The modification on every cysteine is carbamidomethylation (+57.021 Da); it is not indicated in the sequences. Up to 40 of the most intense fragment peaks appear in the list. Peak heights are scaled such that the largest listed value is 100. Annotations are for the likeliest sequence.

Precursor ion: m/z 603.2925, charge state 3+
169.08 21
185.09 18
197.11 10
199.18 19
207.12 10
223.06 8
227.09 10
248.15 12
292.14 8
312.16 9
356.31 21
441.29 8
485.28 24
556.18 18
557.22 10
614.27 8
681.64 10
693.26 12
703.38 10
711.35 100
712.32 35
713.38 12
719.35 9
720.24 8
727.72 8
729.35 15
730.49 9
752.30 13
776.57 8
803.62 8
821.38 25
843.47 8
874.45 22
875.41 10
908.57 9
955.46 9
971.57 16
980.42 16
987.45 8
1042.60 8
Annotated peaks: y1+ +R[Label:13C(6)15N(4)] 185.09, y3+ +HY 485.28, y4+ +E 614.27, y5+ +P 711.35, y5++ 356.31, y6+ +Y 874.45, y7+ +L 987.45, b7+ 821.38, b2-H2O+ 248.15, b13-H2O++ 803.62, y5+ 13C 712.32, y6+ 13C 875.41
Likeliest peptide: K[Label:13C(6)15N(2)]EPVDEDLYPEHYR[Label:13C(6)15N(4)], almost certain, 99%
Elemental formula: C68[13C]12H116N14[15N]6O27 | Monoisotopic mass: 1806.8543 Da | Backbone bonds with an ion: 6 of 13 | Species: Homo sapiens | Measured neutral mass: 1806.856 Da

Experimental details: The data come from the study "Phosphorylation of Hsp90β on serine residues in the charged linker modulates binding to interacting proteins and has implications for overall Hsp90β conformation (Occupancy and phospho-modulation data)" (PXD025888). Organism of origin: Homo sapiens. MS/MS acquired on Orbitrap Fusion. Low-resolution MS/MS; allow 0.5 m/z on fragment masses.